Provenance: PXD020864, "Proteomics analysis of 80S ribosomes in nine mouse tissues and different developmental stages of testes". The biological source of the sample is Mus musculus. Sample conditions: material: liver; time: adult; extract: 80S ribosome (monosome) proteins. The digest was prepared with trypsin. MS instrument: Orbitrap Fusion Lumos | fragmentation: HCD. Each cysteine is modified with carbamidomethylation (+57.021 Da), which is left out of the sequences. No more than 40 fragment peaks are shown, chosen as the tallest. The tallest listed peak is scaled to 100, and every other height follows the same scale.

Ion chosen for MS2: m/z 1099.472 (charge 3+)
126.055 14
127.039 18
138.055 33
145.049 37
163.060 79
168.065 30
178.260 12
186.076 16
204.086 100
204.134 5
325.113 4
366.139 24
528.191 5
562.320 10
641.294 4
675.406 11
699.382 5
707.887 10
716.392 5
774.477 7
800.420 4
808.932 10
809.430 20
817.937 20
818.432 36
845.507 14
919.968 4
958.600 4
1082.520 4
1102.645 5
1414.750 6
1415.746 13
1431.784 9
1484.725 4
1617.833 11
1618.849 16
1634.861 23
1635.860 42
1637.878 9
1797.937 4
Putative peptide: QSN(+1864.63)GSIAVISSLAGK (confidence 90%)
PTMs: an N-glycan of composition HexNAc2Hex9 on N3
Chemical formula: C130H222N20O77
Explained intensity: 59%
Protein's organism: Mus musculus
Neutral mass: 3295.394 Da
Residues whose order the peaks leave open: Q1-N3, G4-S5, S10-A13, G14-K15
Fragment assignments:
138.06 → HexNAc fragment oxonium
168.07 → HexNAc-2H2O oxonium
186.08 → HexNAc-H2O oxonium
204.09 → HexNAc oxonium
204.13 → y2
366.14 → HexHexNAc oxonium
528.19 → Hex2HexNAc oxonium
562.32 → y6
641.29 → b7-NH3
675.41 → y7
716.39 → Y0++
774.48 → y8
817.94 → Y1++
818.43 → Y1++ 13C
845.51 → y9
958.60 → y10
1102.65 → y12
1431.78 → Y0
1634.86 → Y1
1635.86 → Y1 13C